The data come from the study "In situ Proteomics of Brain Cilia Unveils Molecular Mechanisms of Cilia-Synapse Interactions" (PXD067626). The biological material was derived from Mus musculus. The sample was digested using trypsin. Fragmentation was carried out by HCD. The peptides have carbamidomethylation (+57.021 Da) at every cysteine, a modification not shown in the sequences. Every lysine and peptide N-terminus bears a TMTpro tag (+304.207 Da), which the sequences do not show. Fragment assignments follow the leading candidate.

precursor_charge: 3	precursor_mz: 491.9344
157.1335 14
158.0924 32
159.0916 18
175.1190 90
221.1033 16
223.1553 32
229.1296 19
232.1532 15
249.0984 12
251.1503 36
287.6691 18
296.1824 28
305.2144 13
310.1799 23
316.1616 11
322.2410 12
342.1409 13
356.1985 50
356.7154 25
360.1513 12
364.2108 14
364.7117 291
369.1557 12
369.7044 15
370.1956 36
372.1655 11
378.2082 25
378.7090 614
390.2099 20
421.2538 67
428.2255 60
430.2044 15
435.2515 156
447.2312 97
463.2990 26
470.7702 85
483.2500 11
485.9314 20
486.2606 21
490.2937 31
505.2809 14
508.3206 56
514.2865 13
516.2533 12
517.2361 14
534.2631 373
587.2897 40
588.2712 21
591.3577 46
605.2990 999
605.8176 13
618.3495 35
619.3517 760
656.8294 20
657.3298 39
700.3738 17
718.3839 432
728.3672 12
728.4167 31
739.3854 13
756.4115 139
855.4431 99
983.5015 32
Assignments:
* 158.09 = y1-NH3
* 159.09 = immonium W
* 175.12 = y1
* 223.16 = internal HL-CO
* 229.13 = y2-NH3
* 251.15 = internal HL
* 305.21 = cleaved tag
* 316.16 = y3-NH3
* 369.70 = b3-H2O²⁺
* 370.20 = b3-NH3²⁺
* 378.71 = b3²⁺
* 390.21 = y4
* 428.23 = y9²⁺
* 430.20 = y5-NH3
* 435.25 = b4²⁺
* 447.23 = y5
* 463.30 = a1
* 470.77 = b5²⁺
* 483.25 = y10-H2O²⁺
* 485.93 = precursor-H2O³⁺
* 486.26 = precursor-NH3³⁺
* 505.28 = b6-H2O²⁺
* 514.29 = b6²⁺
* 516.25 = y6-H2O
* 517.24 = y6-NH3
* 534.26 = y6
* 587.29 = y7-H2O
* 588.27 = y7-NH3
* 591.36 = a2
* 605.30 = y7
* 605.82 = b9-H2O²⁺
* 619.35 = b2
* 700.37 = y8-H2O
* 718.38 = y8
* 728.42 = a3
* 739.39 = b3-NH3
* 756.41 = b3
* 855.44 = y9
* 983.50 = y10
Sequence: WQHLASGGSAR
Chance of being right: 0.99
Molecular formula: C58[13C]7H101N19[15N]2O18; Calculated mass: 1472.7809 Da; Error: +0.3 ppm; Intensity explained: 84%; Order not fixed by the main ion series: G8-A10